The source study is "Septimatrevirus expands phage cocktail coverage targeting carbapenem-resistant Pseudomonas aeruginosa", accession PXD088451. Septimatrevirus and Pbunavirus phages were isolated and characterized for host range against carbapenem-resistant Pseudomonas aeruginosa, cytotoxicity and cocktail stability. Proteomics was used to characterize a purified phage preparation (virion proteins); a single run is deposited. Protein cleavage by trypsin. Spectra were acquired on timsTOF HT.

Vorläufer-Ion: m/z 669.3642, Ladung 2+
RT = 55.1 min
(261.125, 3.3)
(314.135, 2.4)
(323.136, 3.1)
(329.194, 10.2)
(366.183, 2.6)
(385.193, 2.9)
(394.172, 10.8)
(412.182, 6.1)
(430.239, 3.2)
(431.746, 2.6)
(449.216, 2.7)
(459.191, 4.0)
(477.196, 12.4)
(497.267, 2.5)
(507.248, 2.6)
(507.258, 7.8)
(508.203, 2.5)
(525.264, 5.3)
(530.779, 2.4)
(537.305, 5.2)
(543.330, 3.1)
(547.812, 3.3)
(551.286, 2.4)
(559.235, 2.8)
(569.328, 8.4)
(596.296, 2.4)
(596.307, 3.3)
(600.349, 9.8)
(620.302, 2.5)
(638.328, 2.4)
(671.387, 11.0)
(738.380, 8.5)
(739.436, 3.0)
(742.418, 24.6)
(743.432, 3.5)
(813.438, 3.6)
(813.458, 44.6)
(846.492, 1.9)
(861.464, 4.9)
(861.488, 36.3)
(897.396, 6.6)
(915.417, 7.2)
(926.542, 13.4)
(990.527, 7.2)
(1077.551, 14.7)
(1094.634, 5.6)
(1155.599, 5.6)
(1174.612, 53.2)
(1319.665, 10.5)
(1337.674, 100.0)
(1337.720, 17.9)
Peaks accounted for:
| m/z | ion |
|---|---|
| 329.194 | y3 +PGR |
| 430.239 | y4 +T |
| 543.330 | y5 +L |
| 600.349 | y6 +G |
| 671.387 | y7 +A |
| 742.418 | y8 +A |
| 813.458 | y9 +A |
| 926.542 | y10 +L |
| 1094.634 | y12 +PA |
| 547.812 | y12++ |
| 412.182 | b5 |
| 525.264 | b6 +L |
| 596.307 | b7 +A |
| 738.380 | b9 +AA |
| 323.136 | b4-H2O |
| 394.172 | b5-H2O |
| 507.258 | b6-H2O |
| 1337.720 | precursor |
Interpretation: EGGPALAAAGLTPGR, almost certain
Modified residues: none | Elemental formula: C57H96N18O19 | Error: +2.9 ppm | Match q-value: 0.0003 | Order taken from the database: E1-G3, P4-A5, P13-R15
Looks chimeric with: YPSEPNINYIK (2+), giving b2 261.125, b4 477.196, y4 537.305, y7 861.488, b8 915.417, y8 990.527, y9 1077.551, y10 1174.612